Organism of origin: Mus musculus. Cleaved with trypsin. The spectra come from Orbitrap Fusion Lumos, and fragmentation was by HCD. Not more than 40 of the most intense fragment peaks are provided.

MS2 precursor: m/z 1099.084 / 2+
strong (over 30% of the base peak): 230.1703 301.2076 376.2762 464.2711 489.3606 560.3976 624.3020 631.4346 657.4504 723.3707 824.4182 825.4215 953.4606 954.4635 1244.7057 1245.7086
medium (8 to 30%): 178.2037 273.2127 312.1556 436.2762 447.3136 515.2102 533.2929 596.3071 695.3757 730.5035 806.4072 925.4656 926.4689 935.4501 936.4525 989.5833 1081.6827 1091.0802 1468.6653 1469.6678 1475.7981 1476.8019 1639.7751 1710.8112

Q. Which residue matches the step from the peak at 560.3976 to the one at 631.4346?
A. A residue mass of 71.0371, that of alanine (A), matches the observed gap of 71.0370.

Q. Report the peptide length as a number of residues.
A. 17 residues in total.

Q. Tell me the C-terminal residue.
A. Lysine, K.

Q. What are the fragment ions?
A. 376.28: y1, 489.36: y2, 560.40: y3, 631.43: y4, 730.50: y5, 989.58: y8, 1244.71: y11, 301.21: b1, 464.27: b2, 624.30: b3, 723.37: b4, 824.42: b5, 953.46: b6, 806.41: b5-H2O, 935.45: b6-H2O, 273.21: a1, 436.28: a2, 596.31: a3, 695.38: a4, 925.47: a6, 515.21: internal-PSAGSD, 230.17: cleaved tag

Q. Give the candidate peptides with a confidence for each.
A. {"[TMT6plex]-AYC[Carbamidomethyl]VTEPSAGSDVAAIK[TMT6plex]": "99%"}

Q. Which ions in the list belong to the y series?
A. y1, y2, y3, y4, y5, y8 and y11.

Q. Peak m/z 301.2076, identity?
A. At m/z 301.2076 the ion is b1, which denotes the first residue (A), charge 1+.

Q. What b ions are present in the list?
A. b1, b2, b3, b4, b5 and b6.